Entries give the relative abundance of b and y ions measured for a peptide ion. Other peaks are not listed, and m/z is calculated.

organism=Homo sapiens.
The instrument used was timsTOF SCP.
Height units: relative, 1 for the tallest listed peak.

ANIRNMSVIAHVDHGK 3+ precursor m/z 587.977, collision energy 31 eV
341.193 ; intensité 0.599 y3
346.677 ; intensité 0.695 y6++
438.738 ; intensité 1.000 y8++
456.220 ; intensité 0.463 y4
500.274 ; intensité 0.757 b9++
555.289 ; intensité 0.672 y5
569.315 ; intensité 0.774 b5
604.322 ; intensité 0.729 b11++
692.347 ; intensité 0.486 y6
700.356 ; intensité 0.367 b6
763.385 ; intensité 0.576 y7
787.388 ; intensité 0.480 b7
876.469 ; intensité 0.407 y8
886.456 ; intensité 0.311 b8
975.537 ; intensité 0.396 y9
999.540 ; intensité 0.384 b9
1062.569 ; intensité 0.215 y10
1070.578 ; intensité 0.328 b10
1306.705 ; intensité 0.051 b12

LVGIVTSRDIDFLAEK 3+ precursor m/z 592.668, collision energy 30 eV
270.181 ; intensité 0.643 b3
276.155 ; intensité 0.379 y2
347.193 ; intensité 0.583 y3
383.265 ; intensité 0.489 b4
460.277 ; intensité 0.132 y4
607.345 ; intensité 0.352 y5
647.836 ; intensité 1.000 y11++
697.370 ; intensité 0.709 y12++
722.372 ; intensité 0.654 y6
782.422 ; intensité 0.472 y14++
831.957 ; intensité 0.467 y15++

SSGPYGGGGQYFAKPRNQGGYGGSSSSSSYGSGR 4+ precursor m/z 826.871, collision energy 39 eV
329.146 ; intensité 0.773 b4
376.194 ; intensité 0.668 y4
400.680 ; intensité 0.343 y8++
492.209 ; intensité 0.518 b5
539.257 ; intensité 0.930 y5
549.230 ; intensité 0.407 b6
626.289 ; intensité 0.762 y6
713.321 ; intensité 0.244 y7
800.353 ; intensité 0.291 y8
848.353 ; intensité 0.442 b10
887.385 ; intensité 0.157 y9
974.431 ; intensité 0.773 y20++
1061.449 ; intensité 0.279 y11
1209.547 ; intensité 1.000 b25++

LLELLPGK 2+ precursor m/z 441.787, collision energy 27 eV
227.175 ; intensité 0.467 b2
301.187 ; intensité 0.780 y3
356.218 ; intensité 0.216 b3
414.271 ; intensité 0.207 y4
469.302 ; intensité 0.639 b4
527.355 ; intensité 0.414 y5
656.398 ; intensité 1.000 y6
769.482 ; intensité 0.423 y7

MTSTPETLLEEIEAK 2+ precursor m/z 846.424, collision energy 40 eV
347.193 ; intensité 0.838 y3
421.175 ; intensité 0.856 b4
460.277 ; intensité 0.703 y4
589.319 ; intensité 0.622 y5
647.271 ; intensité 0.441 b6
718.362 ; intensité 0.865 y6
831.446 ; intensité 0.648 y7
944.530 ; intensité 0.757 y8
1045.578 ; intensité 1.000 y9
1271.673 ; intensité 0.631 y11
1372.721 ; intensité 0.360 y12

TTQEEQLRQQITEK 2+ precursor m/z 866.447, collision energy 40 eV
331.161 ; intensité 1.000 b3
377.203 ; intensité 0.962 y3
490.287 ; intensité 0.819 y4
717.305 ; intensité 0.086 b6
746.404 ; intensité 0.838 y6
902.505 ; intensité 0.590 y7
986.490 ; intensité 0.762 b8
1143.648 ; intensité 0.628 y9
1355.691 ; intensité 0.628 b11

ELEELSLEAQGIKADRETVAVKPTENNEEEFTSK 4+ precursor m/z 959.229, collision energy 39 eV
372.177 ; intensité 0.881 b3
482.261 ; intensité 0.907 y4
501.219 ; intensité 1.000 b4
611.304 ; intensité 0.771 y5
614.303 ; intensité 0.687 b5
701.335 ; intensité 0.754 b6
712.812 ; intensité 0.525 y12++
943.462 ; intensité 0.534 b8
961.971 ; intensité 0.186 y17++

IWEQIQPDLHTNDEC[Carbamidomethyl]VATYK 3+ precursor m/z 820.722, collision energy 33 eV
300.171 ; intensité 0.603 b2
310.176 ; intensité 0.130 y2
371.184 ; intensité 0.315 y6++
411.224 ; intensité 0.144 y3
429.213 ; intensité 0.486 b3
482.261 ; intensité 0.740 y4
557.272 ; intensité 0.747 b4
630.822 ; intensité 0.534 b10++
669.293 ; intensité 1.000 y11++
670.356 ; intensité 0.596 b5
725.835 ; intensité 0.801 y12++
783.349 ; intensité 0.589 y13++
798.414 ; intensité 0.651 b6
831.875 ; intensité 0.699 y14++
895.904 ; intensité 0.815 y15++
952.446 ; intensité 0.740 y16++
1016.476 ; intensité 0.397 y17++
1080.997 ; intensité 0.425 y18++
1099.472 ; intensité 0.137 y9

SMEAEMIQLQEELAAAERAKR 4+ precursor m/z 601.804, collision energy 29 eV
348.122 ; intensité 0.692 b3
419.159 ; intensité 0.231 b4
436.757 ; intensité 0.790 y8++
493.299 ; intensité 0.965 y9++
548.202 ; intensité 0.602 b5
557.820 ; intensité 0.944 y10++
622.341 ; intensité 0.986 y11++
679.243 ; intensité 0.469 b6
686.371 ; intensité 0.636 y12++
742.913 ; intensité 0.860 y13++
792.327 ; intensité 0.413 b7
806.942 ; intensité 0.650 y14++
863.484 ; intensité 0.510 y15++
872.506 ; intensité 0.573 y8
920.385 ; intensité 1.000 b8
929.004 ; intensité 0.531 y16++

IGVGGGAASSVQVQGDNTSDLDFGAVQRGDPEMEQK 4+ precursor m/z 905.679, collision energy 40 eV
327.203 ; intensité 0.511 b4
441.246 ; intensité 0.785 b6
583.320 ; intensité 0.796 b8
664.297 ; intensité 0.102 y5
670.352 ; intensité 0.887 b9
694.335 ; intensité 0.523 y12++
757.384 ; intensité 0.671 b10
761.350 ; intensité 0.785 y6
856.452 ; intensité 0.932 b11
984.511 ; intensité 0.819 b12
1083.579 ; intensité 0.568 b13
1211.638 ; intensité 1.000 b14
1269.064 ; intensité 0.932 y23++

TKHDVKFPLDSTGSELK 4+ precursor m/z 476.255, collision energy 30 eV
230.150 ; intensité 0.314 b2
260.197 ; intensité 0.408 y2
355.203 ; intensité 0.285 b6++
361.190 ; intensité 0.643 y7++
367.209 ; intensité 0.339 b3
389.239 ; intensité 0.314 y3
428.737 ; intensité 0.448 b7++
476.271 ; intensité 0.227 y4
477.264 ; intensité 0.311 b8++
482.236 ; intensité 0.361 b4
523.772 ; intensité 0.415 y10++
533.293 ; intensité 1.000 y5
533.806 ; intensité 0.477 b9++
581.304 ; intensité 0.260 b5
591.319 ; intensité 0.112 b10++
634.341 ; intensité 0.455 y6
634.835 ; intensité 0.798 b11++
685.359 ; intensité 0.372 b12++
709.399 ; intensité 0.415 b6
721.373 ; intensité 0.339 y7
836.400 ; intensité 0.278 y8
856.468 ; intensité 0.148 b7

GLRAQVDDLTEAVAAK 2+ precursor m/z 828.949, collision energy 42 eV
388.255 ; intensité 0.579 y4
459.293 ; intensité 0.430 y5
526.310 ; intensité 1.000 b5
625.378 ; intensité 0.760 b6
740.405 ; intensité 0.611 b7
1069.564 ; intensité 0.273 b10
1368.712 ; intensité 0.397 b13